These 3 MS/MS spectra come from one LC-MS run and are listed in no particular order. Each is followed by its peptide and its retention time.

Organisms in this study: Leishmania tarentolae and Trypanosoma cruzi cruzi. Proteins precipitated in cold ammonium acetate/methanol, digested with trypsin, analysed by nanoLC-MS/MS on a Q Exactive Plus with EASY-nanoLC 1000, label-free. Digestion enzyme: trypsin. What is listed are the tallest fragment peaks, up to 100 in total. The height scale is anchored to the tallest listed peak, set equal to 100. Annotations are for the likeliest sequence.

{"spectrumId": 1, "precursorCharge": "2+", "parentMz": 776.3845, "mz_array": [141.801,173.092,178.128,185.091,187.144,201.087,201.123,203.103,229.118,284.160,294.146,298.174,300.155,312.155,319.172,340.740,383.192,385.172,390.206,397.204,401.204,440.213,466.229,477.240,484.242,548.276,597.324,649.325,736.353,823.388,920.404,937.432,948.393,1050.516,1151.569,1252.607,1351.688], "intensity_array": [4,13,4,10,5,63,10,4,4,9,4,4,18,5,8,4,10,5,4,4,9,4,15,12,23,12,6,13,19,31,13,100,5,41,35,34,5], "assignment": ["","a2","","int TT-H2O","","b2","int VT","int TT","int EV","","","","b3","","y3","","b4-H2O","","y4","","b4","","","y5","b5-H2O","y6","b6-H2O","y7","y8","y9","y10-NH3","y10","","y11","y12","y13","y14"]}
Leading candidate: AEVTTINSSTASASGR (confidence 99%)
Recorded at 53.2 min

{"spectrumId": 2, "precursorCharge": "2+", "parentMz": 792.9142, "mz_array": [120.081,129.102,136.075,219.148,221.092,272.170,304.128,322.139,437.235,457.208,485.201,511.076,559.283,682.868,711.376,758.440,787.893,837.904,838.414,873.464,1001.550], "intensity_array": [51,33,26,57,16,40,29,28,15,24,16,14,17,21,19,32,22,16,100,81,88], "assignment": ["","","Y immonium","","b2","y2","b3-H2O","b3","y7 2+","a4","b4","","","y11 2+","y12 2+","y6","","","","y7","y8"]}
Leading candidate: YGTYVKN(+0.98)NMLKPR (confidence 90%); YGTYVKNN(+0.98)MLKPR (confidence 5%)
The site of the modification is ambiguous.
Recorded at 64.1 min

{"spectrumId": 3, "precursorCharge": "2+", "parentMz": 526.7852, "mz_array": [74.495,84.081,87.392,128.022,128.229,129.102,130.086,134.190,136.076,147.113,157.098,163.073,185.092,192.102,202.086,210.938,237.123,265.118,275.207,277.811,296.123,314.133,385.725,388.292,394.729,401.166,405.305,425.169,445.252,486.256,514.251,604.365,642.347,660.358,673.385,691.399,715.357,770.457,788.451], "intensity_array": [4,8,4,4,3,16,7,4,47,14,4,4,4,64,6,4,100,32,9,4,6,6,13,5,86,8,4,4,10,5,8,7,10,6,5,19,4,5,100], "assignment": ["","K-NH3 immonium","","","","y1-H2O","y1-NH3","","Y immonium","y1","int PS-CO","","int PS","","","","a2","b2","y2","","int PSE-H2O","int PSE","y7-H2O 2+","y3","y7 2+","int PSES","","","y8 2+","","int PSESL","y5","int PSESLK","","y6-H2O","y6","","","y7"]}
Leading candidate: YTPSESLKK (confidence 99%)
Recorded at 34.2 min